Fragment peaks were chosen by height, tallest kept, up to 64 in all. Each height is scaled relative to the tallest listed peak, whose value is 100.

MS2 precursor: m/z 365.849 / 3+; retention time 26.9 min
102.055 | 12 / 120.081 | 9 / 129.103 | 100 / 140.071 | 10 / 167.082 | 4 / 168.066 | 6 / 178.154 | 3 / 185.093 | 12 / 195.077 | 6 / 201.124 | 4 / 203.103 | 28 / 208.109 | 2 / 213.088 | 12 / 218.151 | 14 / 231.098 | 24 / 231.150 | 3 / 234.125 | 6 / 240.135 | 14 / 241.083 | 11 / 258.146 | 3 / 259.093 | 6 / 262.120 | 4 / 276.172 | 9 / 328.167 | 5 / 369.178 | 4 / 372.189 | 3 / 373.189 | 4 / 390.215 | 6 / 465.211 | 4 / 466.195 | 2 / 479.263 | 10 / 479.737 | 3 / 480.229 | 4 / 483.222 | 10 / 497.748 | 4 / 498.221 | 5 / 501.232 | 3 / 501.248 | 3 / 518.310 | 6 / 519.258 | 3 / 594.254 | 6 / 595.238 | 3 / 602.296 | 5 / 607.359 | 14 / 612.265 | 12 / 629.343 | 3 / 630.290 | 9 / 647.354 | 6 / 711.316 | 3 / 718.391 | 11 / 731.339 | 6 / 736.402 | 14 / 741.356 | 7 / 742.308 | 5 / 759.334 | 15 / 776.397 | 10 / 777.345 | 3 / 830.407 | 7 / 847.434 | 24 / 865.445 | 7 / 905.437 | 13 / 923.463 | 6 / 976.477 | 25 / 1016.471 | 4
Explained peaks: 218.151 [y2+], 479.263 [y4+], 240.135 [y4++], 607.359 [y5+], 736.402 [y6+], 865.445 [y7+], 497.748 [y8++], 231.098 [b2+], 201.124 [y2-NH3+], 718.391 [y6-H2O+], 847.434 [y7-H2O+], 976.477 [y8-H2O+], 213.088 [b2-H2O+], 203.103 [a2+], 372.189 [int EKN], 390.215 [int KNF], 501.232 [int EEKN], 518.310 [int KNFK], 519.258 [int EKNF], 102.055 [imm. E], 120.081 [imm. F]
Assignment: TEEEKNFKA
Match confidence: 99%
Other candidates: nothing close
Backbone bonds with an ion: 6 of 8 | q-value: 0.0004 | Stretches of unproven order: N6-F7, K8-A9

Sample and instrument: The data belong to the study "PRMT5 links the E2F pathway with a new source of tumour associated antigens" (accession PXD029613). The origin of the sample is Homo sapiens. HLA class I complexes immunoprecipitated with W6/32 antibody, eluted with acetic acid, peptides separated on ProSwift RP-1S into two pooled fractions (even/odd), label-free, Orbitrap Fusion Lumos. Experimental condition: strain: HCT116; material: colon cancer cells. Keep in mind that nobody digested this sample with a protease before measuring it. Mass spectrometer used: Orbitrap Fusion Lumos.